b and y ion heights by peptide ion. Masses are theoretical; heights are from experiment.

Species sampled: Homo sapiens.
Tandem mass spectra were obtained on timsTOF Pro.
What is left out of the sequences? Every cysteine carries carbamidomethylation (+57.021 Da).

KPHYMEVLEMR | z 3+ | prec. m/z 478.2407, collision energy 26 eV
226.155, 0.37 = b2
306.159, 0.25 = y2
363.214, 0.18 = b3
393.684, 0.41 = b6++
435.202, 0.58 = y3
526.277, 0.15 = b4
548.286, 1.00 = y4
564.281, 0.16 = b9++
604.284, 0.06 = y9++
647.354, 0.19 = y5
657.318, 0.32 = b5
776.397, 0.17 = y6
786.360, 0.49 = b6
885.429, 0.12 = b7
907.438, 0.05 = y7

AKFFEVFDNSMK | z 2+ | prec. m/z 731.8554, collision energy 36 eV
278.153, 0.32 = y2
347.208, 0.80 = b3
365.185, 1.00 = y3
479.228, 0.47 = y4
494.276, 0.44 = b4
594.255, 0.46 = y5
623.319, 0.41 = b5
722.387, 0.63 = b6
741.324, 0.39 = y6
840.392, 0.41 = y7
869.456, 0.31 = b7
969.435, 0.75 = y8
984.483, 0.62 = b8
1116.503, 0.83 = y9
1263.571, 0.65 = y10

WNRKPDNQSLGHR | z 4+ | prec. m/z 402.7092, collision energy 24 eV
369.199, 1.00 = y3
399.206, 0.67 = b6++
456.228, 0.83 = b7++
457.231, 0.43 = b3
482.283, 0.85 = y4
512.252, 0.77 = y9++
520.257, 0.34 = b8++
563.773, 0.37 = b9++
569.315, 0.62 = y5
585.326, 0.54 = b4
697.374, 0.37 = y6
717.355, 0.26 = b12++
797.405, 0.34 = b6
911.448, 0.55 = b7

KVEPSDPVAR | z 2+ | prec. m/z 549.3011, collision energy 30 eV
357.213, 0.52 = b3
442.277, 0.92 = y4
541.298, 0.93 = b5
557.304, 0.42 = y5
656.325, 0.71 = b6
741.389, 0.66 = y7
870.432, 1.00 = y8
969.500, 0.46 = y9

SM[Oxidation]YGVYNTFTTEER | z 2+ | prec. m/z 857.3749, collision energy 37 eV
398.138, 1.00 = b3
455.159, 0.66 = b4
554.228, 0.55 = b5
717.291, 0.35 = b6
883.416, 0.34 = y7
997.458, 0.40 = y8
1479.675, 0.12 = y12

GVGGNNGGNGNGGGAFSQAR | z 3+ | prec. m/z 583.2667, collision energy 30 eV
271.140, 0.89 = b4
385.183, 1.00 = b5
461.247, 0.78 = y4
608.315, 0.24 = y5
679.352, 0.58 = y6
682.309, 0.85 = y15++
727.312, 0.41 = b9
736.374, 0.52 = y7
784.333, 0.63 = b10
793.395, 0.74 = y8
850.417, 0.85 = y9
955.398, 0.28 = b12

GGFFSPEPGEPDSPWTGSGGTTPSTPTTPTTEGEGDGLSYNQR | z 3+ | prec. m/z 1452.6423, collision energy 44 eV
303.178, 0.44 = y2
409.187, 0.39 = b4
417.220, 0.47 = y3
496.219, 0.39 = b5
580.284, 0.45 = y4
667.316, 0.25 = y5
713.316, 0.57 = y13++
722.314, 1.00 = b7
812.366, 0.38 = y15++
837.421, 0.41 = y7
862.890, 0.47 = y16++
961.940, 0.78 = y18++
1005.431, 0.41 = b10
1009.470, 0.43 = y9
1012.464, 0.33 = y19++
1104.506, 0.51 = y21++
1155.030, 0.64 = y22++
1195.534, 0.17 = y11
1205.554, 0.54 = y23++
1324.576, 0.16 = y12
1587.675, 0.12 = b15
1623.724, 0.29 = y15

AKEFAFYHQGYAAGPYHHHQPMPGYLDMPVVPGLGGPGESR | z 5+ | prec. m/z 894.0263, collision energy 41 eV
262.151, 1.00 = y2
330.159, 0.63 = y7++
463.738, 0.86 = y10++
476.250, 0.58 = b4
513.272, 0.92 = y11++
545.268, 0.59 = y5
547.287, 0.29 = b5
602.289, 0.43 = y6
611.333, 0.67 = y13++
659.311, 0.95 = y7
772.395, 0.49 = y8
829.416, 0.17 = y9
857.419, 0.46 = b7
872.440, 0.77 = y17++
926.469, 0.61 = y10
994.478, 0.18 = b8
1025.537, 0.43 = y11
1122.537, 0.34 = b9
1124.606, 0.24 = y12
1221.659, 0.42 = y13
1500.195, 0.51 = b26++

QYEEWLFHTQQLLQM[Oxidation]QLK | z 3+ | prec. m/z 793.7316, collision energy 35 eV
260.197, 0.55 = y2
292.129, 0.43 = b2
421.172, 0.61 = b3
445.262, 0.93 = y7++
509.292, 0.80 = y8++
535.291, 0.79 = y4
550.214, 0.48 = b4
567.256, 0.79 = b8++
623.845, 0.87 = y10++
663.349, 0.70 = y5
692.374, 0.68 = y11++
736.294, 0.68 = b5
745.839, 0.28 = b11++
765.909, 0.66 = y12++
776.433, 0.62 = y6
802.381, 1.00 = b12++
822.451, 0.44 = y13++
889.518, 0.53 = y7
915.490, 0.57 = y14++
980.011, 0.47 = y15++
1017.576, 0.34 = y8
1044.533, 0.38 = y16++

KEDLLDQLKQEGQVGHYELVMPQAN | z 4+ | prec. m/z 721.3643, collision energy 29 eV
429.209, 0.56 = y4
560.250, 0.34 = y5
599.340, 0.34 = b5
670.856, 0.74 = b11++
699.367, 1.00 = b12++
991.503, 0.47 = b17++
1056.024, 0.46 = b18++
1083.604, 0.29 = b9
1162.100, 0.36 = b20++
1227.620, 0.35 = b21++

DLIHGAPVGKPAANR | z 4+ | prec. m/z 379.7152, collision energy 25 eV
328.696, 0.35 = y6++
431.236, 0.55 = y4
479.261, 0.19 = b4
528.289, 1.00 = y5
536.283, 0.55 = b5
607.320, 0.33 = b6
656.384, 0.18 = y6
713.405, 0.22 = y7

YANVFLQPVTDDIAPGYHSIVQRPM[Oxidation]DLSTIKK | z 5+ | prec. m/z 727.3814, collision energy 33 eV
235.108, 0.50 = b2
349.151, 0.79 = b3
448.219, 0.88 = b4
576.372, 0.54 = y5
595.287, 0.90 = b5
689.456, 0.07 = y6
708.372, 0.70 = b6
716.403, 0.51 = y12++
772.945, 0.54 = y13++
816.461, 0.47 = y14++
836.430, 0.64 = b7
884.991, 0.60 = y15++
933.483, 1.00 = b8
951.518, 0.51 = y8
1043.559, 0.60 = y18++
1048.571, 0.55 = y9
1079.078, 0.91 = y19++
1193.133, 0.98 = y21++